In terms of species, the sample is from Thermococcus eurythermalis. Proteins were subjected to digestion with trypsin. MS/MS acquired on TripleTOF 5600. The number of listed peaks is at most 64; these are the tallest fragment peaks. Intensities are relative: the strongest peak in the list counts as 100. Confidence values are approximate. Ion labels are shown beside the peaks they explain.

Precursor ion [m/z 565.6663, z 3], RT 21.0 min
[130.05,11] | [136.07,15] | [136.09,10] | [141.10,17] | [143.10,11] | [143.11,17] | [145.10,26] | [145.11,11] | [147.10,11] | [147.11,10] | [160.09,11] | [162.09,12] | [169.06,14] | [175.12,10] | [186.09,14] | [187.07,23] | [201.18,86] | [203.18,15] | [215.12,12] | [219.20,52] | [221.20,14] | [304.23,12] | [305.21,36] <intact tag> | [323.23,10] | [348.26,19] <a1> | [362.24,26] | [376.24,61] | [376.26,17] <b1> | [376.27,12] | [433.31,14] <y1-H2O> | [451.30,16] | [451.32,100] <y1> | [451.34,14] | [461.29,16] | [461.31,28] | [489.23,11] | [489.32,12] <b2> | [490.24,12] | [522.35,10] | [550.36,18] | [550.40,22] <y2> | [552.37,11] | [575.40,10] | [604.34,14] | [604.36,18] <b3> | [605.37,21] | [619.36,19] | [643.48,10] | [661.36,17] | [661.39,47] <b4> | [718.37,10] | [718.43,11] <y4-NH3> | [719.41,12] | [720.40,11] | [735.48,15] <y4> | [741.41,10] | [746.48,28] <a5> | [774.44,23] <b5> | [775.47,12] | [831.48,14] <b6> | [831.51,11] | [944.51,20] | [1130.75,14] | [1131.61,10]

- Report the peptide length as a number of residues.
  Residue count: 11.

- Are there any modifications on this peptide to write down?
  The answer is yes: an iTRAQ 8-plex tag on the N-terminus and an iTRAQ 8-plex tag on K11.

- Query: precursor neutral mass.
  Subtract 1.00728 from the m/z and multiply the result by 3: 1693.977 Da.

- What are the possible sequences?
  (+304.21)-ALDGLGEGQVK(+304.21) (99%)

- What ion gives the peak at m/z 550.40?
  mz=550.40; ion=y2; description=the last 2 residues (VK), charge 1+

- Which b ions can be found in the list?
  b1, b2, b3, b4, b5 and b6.

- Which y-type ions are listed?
  y1, y2 and y4.